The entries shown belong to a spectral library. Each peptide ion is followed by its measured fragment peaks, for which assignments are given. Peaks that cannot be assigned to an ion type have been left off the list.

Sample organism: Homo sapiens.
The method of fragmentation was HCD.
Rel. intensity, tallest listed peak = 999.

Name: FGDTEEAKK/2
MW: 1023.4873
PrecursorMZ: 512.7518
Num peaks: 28
74.061 47 imm(T)
84.045 48 imm(E-H2O)
84.081 190 imm(K-NH3)
88.040 34 imm(D)
101.108 13 imm(K)
102.056 40 imm(E)
120.081 999 imm(F)
129.103 310 y1-H2O
130.087 68 y1-NH3
147.113 141 y1
177.103 88 a2
199.072 27 internal DT-H2O
200.140 15 internal AK
205.098 141 b2
217.082 15 internal DT
275.208 50 y2
320.125 58 b3
346.245 62 y3
410.708 44 y7++
430.213 15 y8-H2O++
439.217 69 y8++
475.288 35 y4
503.747 41 prec-H2O++
604.331 39 y5
705.379 88 y6
820.406 118 y7
859.410 41 y8-H2O
877.429 229 y8
Estimated probability: 0.99

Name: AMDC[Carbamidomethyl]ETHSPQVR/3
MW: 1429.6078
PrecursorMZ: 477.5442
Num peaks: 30
104.053 66 imm(M)
110.072 305 imm(H)
112.087 12 imm(R-NH3)
175.090 553 a2
175.119 84 y1
203.085 126 b2
225.098 43 internal HS
239.114 28 internal TH
247.075 15 internal MD
274.187 12 y2
276.065 70 internal DC[Carbamidomethyl]
290.081 10 internal C[Carbamidomethyl]E
362.199 54 y6++
403.716 28 y7-H2O++
405.107 52 internal DC[Carbamidomethyl]E
412.722 83 y7++
499.298 284 y4
506.156 34 internal DC[Carbamidomethyl]ET
548.254 46 y9-H2O++
548.749 10 y9-NH3++
557.259 247 y9++
586.331 340 y5
605.768 187 y10-H2O++
614.773 999 y10++
671.287 26 y11-H2O++
671.788 29 y11-H2O++ isotope
680.293 243 y11++
723.390 174 y6
824.438 144 y7
953.479 57 y8
Estimated probability: 0.99